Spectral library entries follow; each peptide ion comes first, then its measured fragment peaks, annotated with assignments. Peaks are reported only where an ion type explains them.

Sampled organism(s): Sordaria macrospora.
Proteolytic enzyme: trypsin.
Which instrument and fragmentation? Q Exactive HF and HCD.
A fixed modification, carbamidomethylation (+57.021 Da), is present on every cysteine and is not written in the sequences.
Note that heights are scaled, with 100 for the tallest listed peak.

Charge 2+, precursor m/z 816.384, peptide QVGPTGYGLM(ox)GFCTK
[120.081]=9 [imm(F)]
[127.087]=10 [internal-GP-28]
[129.103]=18 [y1-18]
[136.076]=10 [imm(Y)]
[147.113]=9 [y1]
[155.082]=23 [internal-GP]
[171.114]=20 [internal-GL]
[199.108]=20 [internal-PT]
[200.140]=100 [a2]
[210.124]=34 [b2-18]
[211.108]=22 [b2-17]
[228.135]=37 [b2]
[238.120]=36 [internal-GPT-18]
[248.161]=28 [y2]
[256.129]=26 [internal-GPT]
[267.146]=8 [b3-18]
[408.191]=51 [y3]
[612.281]=34 [y5]
[695.319]=23 [y6-64]
[759.313]=26 [y6]
[865.425]=54 [y8-64]
[929.425]=63 [y8]
[1092.485]=23 [y9]
[1149.502]=36 [y10]
[1186.561]=9 [y11-64]
[1250.555]=18 [y11]
[1283.609]=11 [y12-64]
[1340.626]=43 [y13-64]
[1404.618]=31 [y13]
Assignment confidence: 0.99

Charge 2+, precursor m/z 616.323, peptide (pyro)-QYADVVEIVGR
[86.097]=27 [imm(L/I)]
[136.075]=23 [imm(Y)]
[247.109]=23 [a2]
[275.104]=17 [b2]
[331.209]=22 [y3]
[444.291]=22 [y4]
[461.164]=62 [b4]
[573.333]=85 [y5]
[672.405]=100 [y6]
[771.481]=23 [y7]
Assignment confidence: 0.99

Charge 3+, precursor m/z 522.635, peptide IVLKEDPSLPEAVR
[158.093]=4 [y1-17]
[175.119]=30 [y1]
[185.166]=33 [a2]
[199.108]=8 [internal-PE-28]
[213.160]=20 [b2]
[227.102]=5 [internal-PE]
[298.140]=7 [internal-PEA]
[345.227]=28 [y3]
[373.175]=5 [internal-KED]
[474.268]=25 [y4]
[486.254]=5 [internal-LKED]
[571.322]=100 [y5]
[698.413]=6 [b6]
[864.476]=7 [b8-18]
[868.485]=5 [y8]
[882.487]=16 [b8]
Assignment confidence: 0.99